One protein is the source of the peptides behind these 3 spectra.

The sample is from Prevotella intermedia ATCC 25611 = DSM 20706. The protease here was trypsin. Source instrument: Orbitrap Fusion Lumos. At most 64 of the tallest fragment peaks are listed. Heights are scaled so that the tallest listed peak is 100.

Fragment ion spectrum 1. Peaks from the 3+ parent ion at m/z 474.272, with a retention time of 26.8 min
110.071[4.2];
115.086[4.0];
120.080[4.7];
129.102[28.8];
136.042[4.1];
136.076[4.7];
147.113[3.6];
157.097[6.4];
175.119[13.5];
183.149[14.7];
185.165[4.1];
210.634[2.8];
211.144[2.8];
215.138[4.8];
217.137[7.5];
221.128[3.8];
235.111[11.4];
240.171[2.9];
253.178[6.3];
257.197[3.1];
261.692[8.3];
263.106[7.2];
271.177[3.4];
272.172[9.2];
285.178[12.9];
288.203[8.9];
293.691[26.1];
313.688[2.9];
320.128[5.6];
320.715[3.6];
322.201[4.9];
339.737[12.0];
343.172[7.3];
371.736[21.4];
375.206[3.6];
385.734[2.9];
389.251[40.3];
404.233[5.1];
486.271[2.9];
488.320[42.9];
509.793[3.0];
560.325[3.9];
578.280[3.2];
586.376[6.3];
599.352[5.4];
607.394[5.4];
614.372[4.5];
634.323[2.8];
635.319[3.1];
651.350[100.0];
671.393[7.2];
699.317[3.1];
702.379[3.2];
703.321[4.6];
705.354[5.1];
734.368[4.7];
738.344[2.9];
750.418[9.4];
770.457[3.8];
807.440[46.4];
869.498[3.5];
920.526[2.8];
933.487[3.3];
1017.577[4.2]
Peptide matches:
1) KKM(+15.99)PIGVM(+31.99)VTLR (confidence 0.90)
Assigned peaks: b2^2 at 129.102, GV internal at 157.097, y1 at 175.119, PI-CO internal at 183.149, PI internal at 211.144, TL internal at 215.138, VM(+31.99)-CO internal at 235.111, b2-NH3 at 240.171, b2 at 257.197, VM(+31.99) internal at 263.106, y2-NH3 at 271.177, y2 at 288.203, GVM(+31.99) internal at 320.128, b7^2 at 385.734, y3 at 389.251, b3 at 404.233, KM(+15.99)PI internal at 486.271, y4 at 488.320, a5 at 586.376, b6-CH4SO at 607.394, b5 at 614.372, y5-NH3 at 634.323, y5 at 651.350, b6 at 671.393, y6 at 750.418, b7 at 770.457, y7 at 807.440, b8-CH4SO at 869.498, y8 at 920.526, b8 at 933.487, y9 at 1017.577

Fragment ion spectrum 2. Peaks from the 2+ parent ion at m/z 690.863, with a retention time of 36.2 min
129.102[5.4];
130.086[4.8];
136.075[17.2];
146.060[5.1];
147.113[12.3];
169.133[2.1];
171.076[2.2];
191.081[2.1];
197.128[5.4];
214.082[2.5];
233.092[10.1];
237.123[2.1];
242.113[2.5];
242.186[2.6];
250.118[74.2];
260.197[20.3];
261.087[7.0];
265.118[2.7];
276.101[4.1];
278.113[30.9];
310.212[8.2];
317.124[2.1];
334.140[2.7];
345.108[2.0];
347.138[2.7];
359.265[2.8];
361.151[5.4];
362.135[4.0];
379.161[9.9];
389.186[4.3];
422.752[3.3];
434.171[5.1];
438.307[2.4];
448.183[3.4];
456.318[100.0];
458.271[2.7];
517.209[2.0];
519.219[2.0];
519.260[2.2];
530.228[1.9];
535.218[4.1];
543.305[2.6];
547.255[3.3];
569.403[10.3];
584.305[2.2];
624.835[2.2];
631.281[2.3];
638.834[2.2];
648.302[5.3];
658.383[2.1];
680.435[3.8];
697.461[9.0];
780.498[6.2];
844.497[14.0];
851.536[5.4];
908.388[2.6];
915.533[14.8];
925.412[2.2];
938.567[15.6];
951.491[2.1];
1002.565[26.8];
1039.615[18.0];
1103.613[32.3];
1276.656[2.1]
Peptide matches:
1) NYTSAM(+15.99)QIPVLK (confidence 0.99)
Assigned peaks: y1-H2O at 129.102, y1-NH3 at 130.086, imm. Y at 136.075, y1 at 147.113, PV-CO internal at 169.133, PV internal at 197.128, YT-CO internal at 237.123, y2-H2O at 242.186, a2 at 250.118, y2 at 260.197, b2-NH3 at 261.087, YT internal at 265.118, M(+15.99)Q internal at 276.101, b2 at 278.113, IPV internal at 310.212, AM(+15.99)Q internal at 347.138, y3 at 359.265, b3-H2O at 361.151, b3-NH3 at 362.135, b3 at 379.161, M(+15.99)QI internal at 389.186, y7^2 at 422.752, SAM(+15.99)Q internal at 434.171, y4-H2O at 438.307, b4-H2O at 448.183, y4 at 456.318, y8^2 at 458.271, b5-H2O at 519.219, y10-H2O^2 at 543.305, y5 at 569.403, y11-H2O^2 at 624.835, y6-NH3 at 680.435, y6 at 697.461, y7-CH4SO at 780.498, y7 at 844.497, y8-CH4SO at 851.536, b8-NH3 at 908.388, y8 at 915.533, b8 at 925.412, y9-CH4SO at 938.567, y9 at 1002.565, y10-CH4SO at 1039.615, y10 at 1103.613

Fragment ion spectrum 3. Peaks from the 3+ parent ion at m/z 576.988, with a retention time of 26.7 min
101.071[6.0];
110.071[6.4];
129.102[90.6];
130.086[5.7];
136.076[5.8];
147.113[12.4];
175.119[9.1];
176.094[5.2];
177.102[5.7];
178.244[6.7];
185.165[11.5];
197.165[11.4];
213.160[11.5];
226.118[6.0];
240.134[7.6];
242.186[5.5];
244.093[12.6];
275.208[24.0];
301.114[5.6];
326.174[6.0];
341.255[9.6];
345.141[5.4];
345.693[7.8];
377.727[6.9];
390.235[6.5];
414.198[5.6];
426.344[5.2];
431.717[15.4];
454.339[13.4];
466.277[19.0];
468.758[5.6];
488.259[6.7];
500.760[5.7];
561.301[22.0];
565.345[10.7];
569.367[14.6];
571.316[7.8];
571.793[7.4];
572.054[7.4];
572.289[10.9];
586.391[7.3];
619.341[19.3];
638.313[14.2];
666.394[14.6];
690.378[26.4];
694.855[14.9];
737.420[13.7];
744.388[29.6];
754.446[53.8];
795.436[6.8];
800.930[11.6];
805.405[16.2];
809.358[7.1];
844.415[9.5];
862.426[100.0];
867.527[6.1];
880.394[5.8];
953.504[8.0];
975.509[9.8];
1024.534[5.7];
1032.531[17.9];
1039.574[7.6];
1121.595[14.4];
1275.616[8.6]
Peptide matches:
1) KIVIN(+0.98)QGLGDATQDKK (confidence 0.98)
Assigned peaks: imm. Q at 101.071, y1-H2O at 129.102, y1-NH3 at 130.086, y1 at 147.113, IV-CO internal at 185.165, IV internal at 213.160, b2 at 242.186, N(+0.98)Q internal at 244.093, y2 at 275.208, N(+0.98)QG internal at 301.114, b3 at 341.255, TQD internal at 345.141, y6^2 at 345.693, b7^2 at 377.727, y3 at 390.235, IN(+0.98)QG internal at 414.198, a4 at 426.344, y8^2 at 431.717, b4 at 454.339, y9^2 at 488.259, b5 at 569.367, prec-NH3^3 at 571.316, y11-H2O^2 at 571.793, y11-NH3^2 at 572.289, y5 at 619.341, y12^2 at 638.313, y6 at 690.378, y13^2 at 694.855, b7-NH3 at 737.420, y14^2 at 744.388, b7 at 754.446, y15^2 at 800.930, y7 at 805.405, y8-H2O at 844.415, y8 at 862.426, b8 at 867.527, y9 at 975.509, y10 at 1032.531, b10 at 1039.574, y12 at 1275.616

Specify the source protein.
Large ribosomal subunit protein uL5 (rplE, A0A0H5B2S4).

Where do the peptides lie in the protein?
NYTSAMQIPVLK (23-34), KIVINQGLGDATQDKK (35-50), KKMPIGVMVTLR (83-94).

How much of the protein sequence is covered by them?
That is 40 of 184 residues, so 22%.